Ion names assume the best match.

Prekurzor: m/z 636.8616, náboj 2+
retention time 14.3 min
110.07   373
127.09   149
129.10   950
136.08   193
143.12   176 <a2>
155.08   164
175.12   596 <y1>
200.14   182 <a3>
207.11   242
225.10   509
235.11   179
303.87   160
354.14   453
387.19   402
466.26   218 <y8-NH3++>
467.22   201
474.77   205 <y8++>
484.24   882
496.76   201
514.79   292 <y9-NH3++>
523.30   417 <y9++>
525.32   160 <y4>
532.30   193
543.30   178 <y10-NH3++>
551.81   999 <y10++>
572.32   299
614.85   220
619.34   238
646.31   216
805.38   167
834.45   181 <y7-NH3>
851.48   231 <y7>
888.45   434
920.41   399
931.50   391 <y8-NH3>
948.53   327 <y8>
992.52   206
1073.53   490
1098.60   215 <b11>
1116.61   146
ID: AVGPPPQTPPRR
Conf.: 99%
Share of listed intensity explained: 37%; Bond coverage: 6 of 11; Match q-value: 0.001; Protein's organism: Homo sapiens; Precursor neutral mass: 1271.709 Da; Stretches of unproven order: A1-V2, P6-T8, P9-R11

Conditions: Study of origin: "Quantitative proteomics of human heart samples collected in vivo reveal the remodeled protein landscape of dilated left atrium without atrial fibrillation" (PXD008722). Species: Homo sapiens. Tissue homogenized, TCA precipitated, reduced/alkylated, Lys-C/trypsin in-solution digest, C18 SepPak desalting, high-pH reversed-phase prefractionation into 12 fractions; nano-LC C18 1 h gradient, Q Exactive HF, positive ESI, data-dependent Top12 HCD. Sample conditions: material: right atrium biopsy; clinical group: mitral valve regurgitation; fraction: 3. Peptides were generated by digestion with trypsin. These are HCD spectra.